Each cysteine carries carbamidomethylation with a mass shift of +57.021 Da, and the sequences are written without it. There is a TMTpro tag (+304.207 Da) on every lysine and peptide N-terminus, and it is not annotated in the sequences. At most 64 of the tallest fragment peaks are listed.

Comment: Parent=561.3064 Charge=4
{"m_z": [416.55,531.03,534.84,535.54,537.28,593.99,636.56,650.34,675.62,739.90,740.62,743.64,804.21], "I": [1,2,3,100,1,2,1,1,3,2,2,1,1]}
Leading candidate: MSIQEYELIHQDK
Estimated probability: 0.90
Molecular formula: C87[13C]14H162N20[15N]4O30S
Calculated mass: 2241.1960 Da
Precursor mass error: +0.2 ppm
Share of listed intensity explained: 4%
Bonds covered: 2 of 12
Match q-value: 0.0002
Organism: Mus musculus
Stretches of unproven order: M1-E5, E7-K13
Identified fragments:
675.62: y8^2+
593.99: y7^2+

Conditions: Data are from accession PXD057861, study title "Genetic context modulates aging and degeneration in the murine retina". Organism of origin: Mus musculus. Sample conditions: material: retina; mixed conditions: nine mouse strains at 4, 12 and 18 months, both sexes, plus pooled carrier channel. The peptides result from digestion with trypsin. Instrument = Orbitrap Eclipse; fragmentation = CID. Fragments were measured at unit resolution, so match them within 0.5 m/z.